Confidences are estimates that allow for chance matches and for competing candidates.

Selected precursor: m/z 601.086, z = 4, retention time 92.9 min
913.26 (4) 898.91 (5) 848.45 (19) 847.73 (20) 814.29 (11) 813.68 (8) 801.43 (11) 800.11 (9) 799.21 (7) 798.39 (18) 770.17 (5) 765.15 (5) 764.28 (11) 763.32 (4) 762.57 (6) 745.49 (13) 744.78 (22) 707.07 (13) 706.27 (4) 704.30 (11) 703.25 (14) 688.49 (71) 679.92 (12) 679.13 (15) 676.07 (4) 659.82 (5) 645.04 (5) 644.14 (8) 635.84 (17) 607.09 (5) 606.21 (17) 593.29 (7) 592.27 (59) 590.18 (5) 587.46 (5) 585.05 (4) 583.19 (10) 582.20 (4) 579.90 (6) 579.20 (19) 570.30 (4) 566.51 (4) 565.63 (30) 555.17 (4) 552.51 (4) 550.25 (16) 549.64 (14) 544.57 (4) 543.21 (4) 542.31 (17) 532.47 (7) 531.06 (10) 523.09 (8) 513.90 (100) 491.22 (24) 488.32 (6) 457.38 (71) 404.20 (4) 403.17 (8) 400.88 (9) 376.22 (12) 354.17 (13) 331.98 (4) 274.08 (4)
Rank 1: [TMT6plex]-SPLSDAILGEQALAVTDDK[TMT6plex] - high
PTMs: a TMT 6/10/11-plex tag on the N-terminus and a TMT 6/10/11-plex tag on K19
Formula: C99[13C]8H179N23[15N]2O36
Cleavages seen: 10 of 18
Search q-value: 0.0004
Source protein: Transmembrane protein 132A (Tmem132a, Q922P8)
Organism: Mus musculus
Order not fixed by the main ion series: S1-A6, E10-A12, L13-A14
Peak annotations: 354.17 = y4^2, 376.22 = y1, 457.38 = b7^2, 491.22 = y2, 513.90 = b8^2, 542.31 = b9^2, 606.21 = y3, 607.09 = y3+i, 659.82 = y10^2, 688.49 = y11^2, 706.27 = b12^2, 744.78 = y12^2, 798.39 = b14^2, 801.43 = y13^2

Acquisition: The sample comes from Mus musculus. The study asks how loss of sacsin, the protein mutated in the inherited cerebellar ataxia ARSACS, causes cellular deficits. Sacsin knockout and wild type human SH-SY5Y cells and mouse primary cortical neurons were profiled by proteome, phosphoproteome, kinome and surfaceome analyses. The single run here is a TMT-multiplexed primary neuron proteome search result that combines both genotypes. Proteolysis was carried out with trypsin. Fragmented using CID. Fragments were measured at unit resolution, so match them within 0.5 m/z.